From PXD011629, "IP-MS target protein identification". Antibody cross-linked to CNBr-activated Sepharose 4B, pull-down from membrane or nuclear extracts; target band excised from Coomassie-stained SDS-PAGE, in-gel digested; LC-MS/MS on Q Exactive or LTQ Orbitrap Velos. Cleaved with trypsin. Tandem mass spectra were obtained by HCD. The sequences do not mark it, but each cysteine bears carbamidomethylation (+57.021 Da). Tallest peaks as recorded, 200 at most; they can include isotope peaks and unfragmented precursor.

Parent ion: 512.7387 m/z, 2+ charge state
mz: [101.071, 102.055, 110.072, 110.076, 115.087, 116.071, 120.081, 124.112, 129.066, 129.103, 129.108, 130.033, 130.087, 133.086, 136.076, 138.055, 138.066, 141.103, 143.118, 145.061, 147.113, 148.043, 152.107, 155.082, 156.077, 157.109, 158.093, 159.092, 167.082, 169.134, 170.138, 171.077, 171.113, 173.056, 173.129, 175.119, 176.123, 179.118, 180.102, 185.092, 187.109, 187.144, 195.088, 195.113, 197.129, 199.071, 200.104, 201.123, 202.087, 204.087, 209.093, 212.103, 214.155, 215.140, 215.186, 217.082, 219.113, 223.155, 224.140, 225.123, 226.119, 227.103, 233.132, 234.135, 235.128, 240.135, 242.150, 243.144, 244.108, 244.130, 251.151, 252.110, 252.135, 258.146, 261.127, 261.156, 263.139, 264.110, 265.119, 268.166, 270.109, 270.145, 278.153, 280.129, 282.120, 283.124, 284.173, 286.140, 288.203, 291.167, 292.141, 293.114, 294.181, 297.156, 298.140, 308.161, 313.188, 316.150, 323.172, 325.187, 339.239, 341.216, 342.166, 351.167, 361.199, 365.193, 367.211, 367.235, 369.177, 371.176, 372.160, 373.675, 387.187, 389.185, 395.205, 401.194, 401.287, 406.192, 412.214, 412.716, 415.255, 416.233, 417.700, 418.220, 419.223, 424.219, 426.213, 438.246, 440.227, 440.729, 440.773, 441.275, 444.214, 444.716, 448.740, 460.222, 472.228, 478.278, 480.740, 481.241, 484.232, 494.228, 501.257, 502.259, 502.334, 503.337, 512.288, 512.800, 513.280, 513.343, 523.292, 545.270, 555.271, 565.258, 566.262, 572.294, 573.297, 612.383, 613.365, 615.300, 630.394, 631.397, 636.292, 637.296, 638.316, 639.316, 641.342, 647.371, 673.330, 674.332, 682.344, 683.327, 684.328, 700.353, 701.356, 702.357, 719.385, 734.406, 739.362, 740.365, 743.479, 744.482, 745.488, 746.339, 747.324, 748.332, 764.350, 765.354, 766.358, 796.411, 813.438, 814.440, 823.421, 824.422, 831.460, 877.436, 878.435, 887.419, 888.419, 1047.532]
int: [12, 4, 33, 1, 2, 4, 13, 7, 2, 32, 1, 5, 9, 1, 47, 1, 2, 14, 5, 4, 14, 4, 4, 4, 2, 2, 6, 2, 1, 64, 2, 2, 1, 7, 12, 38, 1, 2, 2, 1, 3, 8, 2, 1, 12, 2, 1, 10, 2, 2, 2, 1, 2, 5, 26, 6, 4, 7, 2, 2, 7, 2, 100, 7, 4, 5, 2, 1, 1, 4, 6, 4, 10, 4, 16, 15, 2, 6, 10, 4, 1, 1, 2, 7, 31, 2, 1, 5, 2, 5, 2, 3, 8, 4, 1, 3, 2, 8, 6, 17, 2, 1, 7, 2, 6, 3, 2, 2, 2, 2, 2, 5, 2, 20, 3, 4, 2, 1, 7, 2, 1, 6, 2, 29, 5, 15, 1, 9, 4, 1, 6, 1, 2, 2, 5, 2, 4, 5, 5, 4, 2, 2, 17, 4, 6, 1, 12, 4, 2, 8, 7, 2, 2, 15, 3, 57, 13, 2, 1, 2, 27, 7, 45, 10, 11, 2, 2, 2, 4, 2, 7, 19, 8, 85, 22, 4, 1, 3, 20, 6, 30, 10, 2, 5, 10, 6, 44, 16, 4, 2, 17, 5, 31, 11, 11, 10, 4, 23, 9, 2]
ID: M[Oxidation]LQAM[Oxidation]GWR
Match confidence: 0.99
Chemical formula: C43H69N13O12S2
Precursor error: -0.2 ppm
Intensity explained: 41%
Backbone bonds with an ion: 7 of 7
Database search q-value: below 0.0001
Source protein: RNA-binding protein 5 (RBM5, P52756)
Organism: Homo sapiens
Neutral mass: 1023.463 Da
Order not shown by the fragments: none
Peak assignments:
233.132,a2
700.353,y6-64
572.294,y5-64
636.292,y5
764.350,y6
175.119,y1
418.220,y3
701.356,y6-64 M+1
389.185,b3
813.438,y7-64
501.257,y4-64
325.187,b3-64
765.354,y6 M+1
261.127,b2
565.258,y4
573.297,y5-64 M+1
197.129,b2-64
101.071,Q immonium
747.324,y6-17
637.296,y5 M+1
877.436,y7
234.135,a2 M+1
361.199,y2
158.093,y1-17
748.332,y6-17 M+1
419.223,y3 M+1
480.740,precursor-64(2+)
814.440,y7-64 M+1
502.259,y4-64 M+1
702.357,y6-64 M+2
878.435,y7 M+1
481.241,precursor-64(2+) M+1
401.194,y3-17
766.358,y6 M+2
566.262,y4 M+1
371.176,b3-18
159.092,W immonium
313.188,int LQA
372.160,b3-17
460.222,b4
157.109,y1-18
176.123,y1 M+1